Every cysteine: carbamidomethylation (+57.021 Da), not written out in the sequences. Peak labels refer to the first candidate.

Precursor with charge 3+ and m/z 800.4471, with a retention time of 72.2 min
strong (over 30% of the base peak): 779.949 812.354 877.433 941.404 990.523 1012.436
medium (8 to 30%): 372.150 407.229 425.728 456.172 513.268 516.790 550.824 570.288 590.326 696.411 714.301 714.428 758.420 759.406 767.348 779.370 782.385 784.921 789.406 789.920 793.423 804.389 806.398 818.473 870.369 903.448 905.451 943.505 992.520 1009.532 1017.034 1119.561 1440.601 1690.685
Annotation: y16-NH3++ (784.921); y16++ (793.423); y9 (877.433); y10 (990.523)
Putative peptide: VVIFGGIGATLGNPLLSSDASAALR
Est. probability: 60%
Other possibilities: other, 40%
Precursor neutral mass: 2398.319 Da

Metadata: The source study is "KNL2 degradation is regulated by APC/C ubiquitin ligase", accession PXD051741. Species: Arabidopsis thaliana. Sample conditions: extract: IgG bead affinity purification, in-gel tryptic digest. Peptides were generated by digestion with trypsin. Note that the instrument was maXis.